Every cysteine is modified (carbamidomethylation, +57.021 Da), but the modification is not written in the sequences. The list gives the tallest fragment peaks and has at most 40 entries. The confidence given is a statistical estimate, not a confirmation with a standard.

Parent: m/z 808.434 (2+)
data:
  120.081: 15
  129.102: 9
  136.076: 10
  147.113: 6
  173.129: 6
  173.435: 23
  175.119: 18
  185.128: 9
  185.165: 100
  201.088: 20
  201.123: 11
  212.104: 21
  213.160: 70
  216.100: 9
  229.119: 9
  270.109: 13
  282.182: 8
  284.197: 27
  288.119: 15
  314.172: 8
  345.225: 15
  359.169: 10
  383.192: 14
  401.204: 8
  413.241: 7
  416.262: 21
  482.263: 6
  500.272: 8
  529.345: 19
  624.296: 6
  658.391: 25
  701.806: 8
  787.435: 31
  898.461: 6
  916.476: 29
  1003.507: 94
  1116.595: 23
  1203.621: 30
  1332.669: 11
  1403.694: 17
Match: VIAESLSEEEIAGLR (99%)
PTMs: none
Elemental formula: C69H118N18O26
Theoretical neutral mass: 1614.8465 Da
Matched intensity: 81%
Observed mass: 1614.853 Da
Peak identities: int(SL-CO) 173.129, y(1) 175.119, int(IA) 185.128, a(2) 185.165, int(AE) 201.088, int(SL) 201.123, b(2) 213.160, int(AES-H2O) 270.109, b(3) 284.197, int(AES) 288.119, int(IAE) 314.172, y(3) 345.225, int(IAES) 401.204, b(4) 413.241, y(4) 416.262, b(5)-H2O 482.263, b(5) 500.272, y(5) 529.345, y(6) 658.391, y(7) 787.435, y(8)-H2O 898.461, y(8) 916.476, y(9) 1003.507, y(10) 1116.595, y(11) 1203.621, y(12) 1332.669, y(13) 1403.694

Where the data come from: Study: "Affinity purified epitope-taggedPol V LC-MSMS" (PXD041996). The specimen is from Arabidopsis thaliana. Sample conditions: strain: T87 cell line; material: cultured cells; genotype: stably expressing 3xFLAG-10xHis-NRPE1 and GFP; extract: anti-FLAG affinity purified Pol V complex; medium: JPL3 medium. The proteins underwent trypsin digestion. Instrument = Q Exactive; fragmentation = HCD.